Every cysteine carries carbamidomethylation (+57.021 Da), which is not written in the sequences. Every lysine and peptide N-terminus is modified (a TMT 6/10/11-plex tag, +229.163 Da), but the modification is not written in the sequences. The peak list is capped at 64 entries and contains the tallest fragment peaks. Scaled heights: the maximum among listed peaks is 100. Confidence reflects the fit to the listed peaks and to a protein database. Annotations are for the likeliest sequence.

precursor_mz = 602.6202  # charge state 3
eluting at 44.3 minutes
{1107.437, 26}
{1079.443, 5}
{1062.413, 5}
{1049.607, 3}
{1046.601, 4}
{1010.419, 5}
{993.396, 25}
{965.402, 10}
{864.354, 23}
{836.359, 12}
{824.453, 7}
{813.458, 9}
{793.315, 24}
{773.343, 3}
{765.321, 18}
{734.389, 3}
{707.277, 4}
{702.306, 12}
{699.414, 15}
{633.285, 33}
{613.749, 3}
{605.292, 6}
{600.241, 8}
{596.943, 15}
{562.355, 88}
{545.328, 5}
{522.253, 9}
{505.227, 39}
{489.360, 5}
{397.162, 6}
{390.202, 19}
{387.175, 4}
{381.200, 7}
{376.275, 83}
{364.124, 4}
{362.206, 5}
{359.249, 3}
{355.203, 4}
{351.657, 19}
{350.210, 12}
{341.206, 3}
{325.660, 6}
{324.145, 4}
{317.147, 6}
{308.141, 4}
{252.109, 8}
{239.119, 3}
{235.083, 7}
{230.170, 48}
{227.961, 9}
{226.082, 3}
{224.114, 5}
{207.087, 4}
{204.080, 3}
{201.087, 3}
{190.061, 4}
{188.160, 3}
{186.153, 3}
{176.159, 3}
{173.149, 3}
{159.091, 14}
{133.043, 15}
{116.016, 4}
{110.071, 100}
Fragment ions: H immonium 110.071; C(cam) immonium 133.043; W immonium 159.091; int. AE 201.087; int. NH-28 224.114; tag ion 230.170; int. NH 252.109; int. HW 324.145; y3^2 350.210; y1-17 359.249; a1 362.206; y1 376.275; b1 390.202; b2 505.227; y2-17 545.328; y2 562.355; precursor-17^3 596.943; a3 605.292; b8-18^2 613.749; b3 633.285; y3 699.414; b9-17^2 707.277; a4 765.321; b4 793.315; y4 813.458; a5 836.359; b5 864.354; a6 965.402; b6 993.396; a7 1079.443; b7 1107.437
Top hit: CDQCAENHWK
Estimated confidence: 0.99
PTMs: only the fixed ones; Theoretical neutral mass: 1804.8391 Da; Matched intensity: 79%; Cleavages seen: 9 of 9; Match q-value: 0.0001; From protein: Laminin subunit beta-1 (LanB1, P11046)

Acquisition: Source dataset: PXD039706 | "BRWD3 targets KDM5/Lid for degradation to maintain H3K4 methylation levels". Material from Drosophila melanogaster was analysed. Protease for the digest: trypsin. The peptide ions were fragmented by HCD; the mass spectrometer was Orbitrap Fusion.